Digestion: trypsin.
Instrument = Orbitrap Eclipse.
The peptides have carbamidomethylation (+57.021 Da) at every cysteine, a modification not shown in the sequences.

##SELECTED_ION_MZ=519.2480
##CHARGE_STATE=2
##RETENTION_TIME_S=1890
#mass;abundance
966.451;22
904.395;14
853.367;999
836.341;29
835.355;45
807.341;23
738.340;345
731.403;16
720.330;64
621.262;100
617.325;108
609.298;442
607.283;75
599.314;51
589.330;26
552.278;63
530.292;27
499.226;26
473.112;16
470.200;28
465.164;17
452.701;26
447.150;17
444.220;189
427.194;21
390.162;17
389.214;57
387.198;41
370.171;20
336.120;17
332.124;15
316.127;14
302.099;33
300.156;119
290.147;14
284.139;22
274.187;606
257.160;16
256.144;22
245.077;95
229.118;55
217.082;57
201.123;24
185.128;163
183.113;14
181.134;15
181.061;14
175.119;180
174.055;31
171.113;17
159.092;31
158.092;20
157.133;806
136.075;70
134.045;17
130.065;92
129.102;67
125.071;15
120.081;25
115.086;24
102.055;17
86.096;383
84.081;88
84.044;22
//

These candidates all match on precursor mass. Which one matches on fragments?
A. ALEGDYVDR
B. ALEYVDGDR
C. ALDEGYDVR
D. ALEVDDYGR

(C)

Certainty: firm
Matched peaks: 84.04: immonium E-H2O, 86.10: immonium L/I, 102.06: immonium E, 136.08: immonium Y, 157.13: a2, 158.09: y1-NH3, 175.12: y1, 185.13: b2, 201.12: int(LD-CO), 217.08: int(DE-CO), 229.12: int(LD), 245.08: int(DE), 257.16: y2-NH3, 274.19: y2, 300.16: b3, 302.10: int(DEG), 336.12: int(GYD), 389.21: y3, 465.16: int(DEGY), 552.28: y4, 609.30: y5, 720.33: y6-H2O, 738.34: y6, 835.36: y7-H2O, 836.34: y7-NH3, 853.37: y7, 966.45: y8